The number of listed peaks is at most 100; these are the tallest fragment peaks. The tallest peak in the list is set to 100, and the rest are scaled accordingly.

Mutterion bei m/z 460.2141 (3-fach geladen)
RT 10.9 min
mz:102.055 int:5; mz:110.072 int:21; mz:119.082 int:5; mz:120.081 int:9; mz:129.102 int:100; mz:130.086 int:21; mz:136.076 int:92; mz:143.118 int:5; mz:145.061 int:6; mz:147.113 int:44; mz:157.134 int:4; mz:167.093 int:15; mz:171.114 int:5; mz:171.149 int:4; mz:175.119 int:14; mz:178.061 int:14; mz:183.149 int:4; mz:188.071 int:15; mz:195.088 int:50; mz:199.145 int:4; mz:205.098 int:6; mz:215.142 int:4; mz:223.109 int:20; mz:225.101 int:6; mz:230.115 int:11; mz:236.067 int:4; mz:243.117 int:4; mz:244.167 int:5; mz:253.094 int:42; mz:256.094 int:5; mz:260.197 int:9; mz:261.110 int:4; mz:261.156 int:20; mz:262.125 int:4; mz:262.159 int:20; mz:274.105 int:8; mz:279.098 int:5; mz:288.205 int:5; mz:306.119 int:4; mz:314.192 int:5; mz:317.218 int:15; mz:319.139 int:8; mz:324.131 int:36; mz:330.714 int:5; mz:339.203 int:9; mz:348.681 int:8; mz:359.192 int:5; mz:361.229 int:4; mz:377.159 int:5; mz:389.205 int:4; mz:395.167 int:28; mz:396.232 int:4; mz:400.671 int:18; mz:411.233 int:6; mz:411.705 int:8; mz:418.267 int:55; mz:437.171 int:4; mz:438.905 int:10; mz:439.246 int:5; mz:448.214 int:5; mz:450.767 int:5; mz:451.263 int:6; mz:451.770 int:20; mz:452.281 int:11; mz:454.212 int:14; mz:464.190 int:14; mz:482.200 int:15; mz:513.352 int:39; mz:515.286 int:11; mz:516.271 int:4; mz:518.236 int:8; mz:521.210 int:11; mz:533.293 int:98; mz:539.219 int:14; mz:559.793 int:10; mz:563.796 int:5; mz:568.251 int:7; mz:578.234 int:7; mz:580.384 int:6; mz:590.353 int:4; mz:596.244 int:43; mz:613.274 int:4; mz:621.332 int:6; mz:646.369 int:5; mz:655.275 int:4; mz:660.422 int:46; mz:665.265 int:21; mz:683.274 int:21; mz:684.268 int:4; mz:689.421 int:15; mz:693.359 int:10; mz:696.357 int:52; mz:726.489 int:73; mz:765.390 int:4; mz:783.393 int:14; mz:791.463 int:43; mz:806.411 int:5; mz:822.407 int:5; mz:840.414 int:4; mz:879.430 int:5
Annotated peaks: 147.113 [y1], 260.197 [y2], 317.218 [y3], 418.267 [y4], 533.293 [y5], 696.357 [y6], 348.681 [y6++], 783.393 [y7], 840.414 [y8], 253.094 [b2], 324.131 [b3], 395.167 [b4], 482.200 [b5], 539.219 [b6], 596.244 [b7], 683.274 [b8], 129.102 [y1-H2O], 130.086 [y1-NH3], 515.286 [y5-H2O], 516.271 [y5-NH3], 822.407 [y8-H2O], 411.705 [y8-H2O++], 306.119 [b3-H2O], 377.159 [b4-H2O], 464.190 [b5-H2O], 521.210 [b6-H2O], 261.110 [b6-H2O++], 578.234 [b7-H2O], 665.265 [b8-H2O], 225.101 [a2], 568.251 [a7], 454.212 [parent-H2O+++], 143.118 [internal GI-CO], 145.061 [internal SG], 171.114 [internal GI], 230.115 [internal AAS], 256.094 [internal DTG-H2O], 274.105 [internal DTG], 279.098 [internal YD], 437.171 [internal YDTG], 110.072 [imm. H], 136.076 [imm. Y]
Shortlist:
- DHAASGGSYDTGIK: near certain, 99%
Modifications: none | Elemental formula: C57H87N17O23 | Calculated monoisotopic mass: 1377.6161 Da | Explained intensity: 58% | Cleavages seen: 12 of 13 | Source protein: Lysine--tRNA ligase (lysS, P0CW67) | Position in protein: 236-249 | Protein's organism: Methanococcus maripaludis | Observed mass: 1377.620 Da | Stretches of unproven order: D1-H2

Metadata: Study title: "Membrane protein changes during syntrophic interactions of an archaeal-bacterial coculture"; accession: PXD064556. The study covers Nitratidesulfovibrio vulgaris str. Hildenborough and Methanococcus maripaludis S2. Sample details: treatment: monoculture; material: whole cells; medium: CCMA medium, anaerobic, 37 °C; time: stationary phase. Enzyme: trypsin. Acquisition details: instrument Orbitrap Exploris 480, fragmentation HCD.